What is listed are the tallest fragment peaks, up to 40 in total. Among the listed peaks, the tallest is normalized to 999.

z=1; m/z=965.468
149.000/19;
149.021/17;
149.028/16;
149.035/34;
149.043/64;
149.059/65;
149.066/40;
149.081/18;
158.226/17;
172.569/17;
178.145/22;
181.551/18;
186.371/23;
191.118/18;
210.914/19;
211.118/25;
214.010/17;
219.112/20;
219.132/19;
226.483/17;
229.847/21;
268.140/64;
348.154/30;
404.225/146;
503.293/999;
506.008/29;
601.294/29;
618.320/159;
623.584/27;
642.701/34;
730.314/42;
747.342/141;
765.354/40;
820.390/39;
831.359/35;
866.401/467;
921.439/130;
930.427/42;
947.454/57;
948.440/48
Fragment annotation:
y2	219.132
y5	503.293
y6	618.320
b2	219.112
b3	348.154
b7	747.342
y6-NH3	601.294
b7-NH3	730.314
b8-NH3	831.359
a2	191.118
precursor-H2O	947.454
precursor-NH3	948.440
Best hit: FAEDGARTV
Probability correct: 95%
PTMs: none
Elemental formula: C41H64N12O15
Theoretical neutral mass: 964.4614 Da
Intensity explained: 52%
Observed mass: 964.461 Da
Residues the ladder does not order: F1-A2, G5-R7, T8-V9

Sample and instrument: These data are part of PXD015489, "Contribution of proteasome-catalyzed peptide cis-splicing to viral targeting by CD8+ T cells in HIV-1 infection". The sample derives from Homo sapiens. Conditions of this sample: strain: CD4.221 HLA-C*03:03 transfectant; material: B cell line cells; treatment: HIV-1 NL4-3 infection; extract: HLA class I-bound peptides (W6/32 immunoprecipitation). No protease was used to prepare these peptides. Spectrometer: Orbitrap Fusion Lumos.